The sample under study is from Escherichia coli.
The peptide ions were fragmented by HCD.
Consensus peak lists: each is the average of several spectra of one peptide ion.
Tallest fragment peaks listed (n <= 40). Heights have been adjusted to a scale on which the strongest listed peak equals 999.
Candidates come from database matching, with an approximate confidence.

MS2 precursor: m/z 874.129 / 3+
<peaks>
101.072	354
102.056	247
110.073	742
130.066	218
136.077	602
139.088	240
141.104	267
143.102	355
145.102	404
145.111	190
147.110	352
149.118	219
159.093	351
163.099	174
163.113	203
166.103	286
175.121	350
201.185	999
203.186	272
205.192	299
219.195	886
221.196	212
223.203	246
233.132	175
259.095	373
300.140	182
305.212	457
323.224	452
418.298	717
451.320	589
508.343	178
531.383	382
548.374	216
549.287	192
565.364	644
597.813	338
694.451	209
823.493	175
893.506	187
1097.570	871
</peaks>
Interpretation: [iTRAQ8plex]-LLYEC[Carbamidomethyl]NPMAFLAEQAGGK[iTRAQ8plex]
Estimated probability: 99%
Other candidates: -
Formula: C103[13C]14H186N28[15N]2O33S2; Monoisotopic mass: 2619.3650 Da; Share of listed intensity explained: 39%; Organism: Escherichia coli
Annotation:
<peaks>
101.072	354 Imm-Q
102.056	247 Imm-E
110.073	742 none
130.066	218 none
136.077	602 Imm-Y
139.088	240 none
141.104	267 none
143.102	355 none
145.102	404 none
145.111	190 none
147.110	352 none
149.118	219 none
159.093	351 none
163.099	174 none
163.113	203 none
166.103	286 none
175.121	350 none
201.185	999 none
203.186	272 none
205.192	299 none
219.195	886 none
221.196	212 none
223.203	246 none
233.132	175 none
259.095	373 none
300.140	182 internal PMA
305.212	457 whole tag
323.224	452 none
418.298	717 b1
451.320	589 y1
508.343	178 y2
531.383	382 b2
548.374	216 none
549.287	192 none
565.364	644 y3
597.813	338 none
694.451	209 b3
823.493	175 b4
893.506	187 y6
1097.570	871 b6
</peaks>